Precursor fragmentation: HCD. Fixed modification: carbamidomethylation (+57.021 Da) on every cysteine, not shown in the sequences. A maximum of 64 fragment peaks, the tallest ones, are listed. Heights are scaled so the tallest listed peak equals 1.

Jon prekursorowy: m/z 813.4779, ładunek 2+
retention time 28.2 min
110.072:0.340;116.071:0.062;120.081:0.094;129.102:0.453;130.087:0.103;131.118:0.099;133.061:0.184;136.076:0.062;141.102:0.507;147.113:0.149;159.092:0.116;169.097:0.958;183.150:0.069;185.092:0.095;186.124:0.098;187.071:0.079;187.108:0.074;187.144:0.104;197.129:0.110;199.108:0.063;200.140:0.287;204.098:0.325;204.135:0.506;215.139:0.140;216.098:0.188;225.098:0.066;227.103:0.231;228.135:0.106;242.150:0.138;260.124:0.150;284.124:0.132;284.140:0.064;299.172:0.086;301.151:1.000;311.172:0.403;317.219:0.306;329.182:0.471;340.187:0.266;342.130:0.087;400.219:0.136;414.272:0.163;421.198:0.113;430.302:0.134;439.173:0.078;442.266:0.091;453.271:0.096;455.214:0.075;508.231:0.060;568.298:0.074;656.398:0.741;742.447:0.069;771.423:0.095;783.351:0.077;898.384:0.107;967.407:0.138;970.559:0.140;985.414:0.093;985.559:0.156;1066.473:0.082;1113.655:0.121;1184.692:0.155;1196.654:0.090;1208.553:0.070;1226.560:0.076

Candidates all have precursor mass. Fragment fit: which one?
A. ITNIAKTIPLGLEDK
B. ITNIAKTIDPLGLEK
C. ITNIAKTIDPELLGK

C. Matches (b and y ions) = 9 for A, 11 for B and 15 for C.

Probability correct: 0.99
Interpreted peaks:
y1-H2O	129.102
y1-NH3	130.087
y1	147.113
y2-H2O	186.124
y2-NH3	187.108
a2	187.144
b2-H2O	197.129
y2	204.135
b2	215.139
internal-NIA	299.172
b3-H2O	311.172
y3	317.219
b3	329.182
internal-PEL	340.187
internal-DPE	342.130
internal-TNIA	400.219
a4	414.272
y4	430.302
b4	442.266
internal-PELL	453.271
internal-IDPE	455.214
y6	656.398
b7	742.447
y7	771.423
b9	970.559
y9	985.559
y10	1113.655
y11	1184.692
b11	1196.654